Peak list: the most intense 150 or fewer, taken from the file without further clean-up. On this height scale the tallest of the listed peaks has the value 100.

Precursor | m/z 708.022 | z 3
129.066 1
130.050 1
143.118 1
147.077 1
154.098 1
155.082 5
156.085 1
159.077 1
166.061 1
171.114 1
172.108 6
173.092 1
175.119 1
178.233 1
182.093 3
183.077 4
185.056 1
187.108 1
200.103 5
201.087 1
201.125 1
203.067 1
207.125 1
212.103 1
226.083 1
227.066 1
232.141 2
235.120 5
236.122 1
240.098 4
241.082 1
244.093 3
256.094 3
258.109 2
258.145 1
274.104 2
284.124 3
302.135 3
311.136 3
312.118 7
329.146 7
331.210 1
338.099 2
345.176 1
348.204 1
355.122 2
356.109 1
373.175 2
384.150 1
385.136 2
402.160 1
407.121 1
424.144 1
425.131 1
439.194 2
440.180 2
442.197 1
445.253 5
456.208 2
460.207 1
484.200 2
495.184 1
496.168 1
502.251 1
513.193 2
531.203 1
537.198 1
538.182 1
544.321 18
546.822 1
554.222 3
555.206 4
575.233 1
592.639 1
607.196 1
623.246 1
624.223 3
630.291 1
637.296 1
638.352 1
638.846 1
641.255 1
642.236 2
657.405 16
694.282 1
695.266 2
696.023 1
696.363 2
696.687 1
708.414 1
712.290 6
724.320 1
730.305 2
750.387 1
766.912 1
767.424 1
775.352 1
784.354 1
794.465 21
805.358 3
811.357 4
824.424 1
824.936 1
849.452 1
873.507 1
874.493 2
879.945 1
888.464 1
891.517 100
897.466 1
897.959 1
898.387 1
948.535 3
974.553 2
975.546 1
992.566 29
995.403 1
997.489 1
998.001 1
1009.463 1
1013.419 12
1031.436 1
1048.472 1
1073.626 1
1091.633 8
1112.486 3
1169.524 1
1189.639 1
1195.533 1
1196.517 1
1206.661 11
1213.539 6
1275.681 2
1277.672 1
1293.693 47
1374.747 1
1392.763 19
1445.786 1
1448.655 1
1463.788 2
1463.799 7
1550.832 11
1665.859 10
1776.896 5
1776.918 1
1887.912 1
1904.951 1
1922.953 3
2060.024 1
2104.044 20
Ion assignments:
* 143.118 = int AV-CO
* 159.077 = int SA
* 171.114 = int AV
* 172.108 = a2+
* 173.092 = int AE-CO
* 175.119 = y1+
* 182.093 = b2-H2O+
* 183.077 = b2-NH3+
* 185.056 = int DS-H2O
* 187.108 = int VS
* 200.103 = b2+
* 201.087 = int AE
* 201.125 = int VT
* 203.067 = int DS
* 207.125 = int PH-CO
* 232.141 = y2+
* 235.120 = int PH
* 236.122 = int PH M+1
* 240.098 = int EQ-H2O
* 244.093 = int QD
* 256.094 = int DSA-H2O
* 258.109 = int EQ
* 258.145 = int SAV
* 274.104 = int DSA
* 284.124 = int VSD-H2O
* 302.135 = int VSD
* 311.136 = b3-H2O+
* 312.118 = b3-NH3+
* 329.146 = b3+
* 331.210 = y3+
* 345.176 = int SAVS
* 348.204 = int PHI
* 373.175 = int DSAV
* 402.160 = int QDSA
* 439.194 = b4-H2O+
* 440.180 = b4-NH3+
* 445.253 = y4+
* 544.321 = y5+
* 554.222 = b5-H2O+
* 555.206 = b5-NH3+
* 641.255 = b6-H2O+
* 642.236 = b6-NH3+
* 657.405 = y6+
* 712.290 = b7-H2O+
* 730.305 = b7+
* 766.912 = y15-H2O++
* 794.465 = y7+
* 811.357 = b8-H2O+
* 824.424 = y16-H2O++
* 874.493 = y8-NH3+
* 888.464 = y17-H2O++
* 891.517 = y8+
* 897.466 = y17++
* 898.387 = b9-H2O+
* 974.553 = y9-H2O+
* 992.566 = y9+
* 1013.419 = b10-H2O+
* 1031.436 = b10+
* 1073.626 = y10-H2O+
* 1091.633 = y10+
* 1112.486 = b11-H2O+
* 1189.639 = y11-NH3+
* 1206.661 = y11+
* 1213.539 = b12-H2O+
* 1275.681 = y12-H2O+
* 1293.693 = y12+
* 1374.747 = y13-H2O+
* 1392.763 = y13+
* 1445.786 = y14-H2O+
* 1463.799 = y14+
* 1550.832 = y15+
* 1665.859 = y16+
* 1776.896 = y17-NH3+
* 1904.951 = y18-H2O+
* 1922.953 = y18+
Assignment: QAEQDSAVSDVTPHIVNVGR, 0.99
PTMs: none
Formula: C88H144N28O33
Bonds covered: 18 of 19
Protein's organism: Trichoplusia ni

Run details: The study's record names Spodoptera frugiperda and Trichoplusia ni. Protease for the digest: trypsin. The software merged each recognised isotope cluster into one peak at charge 1.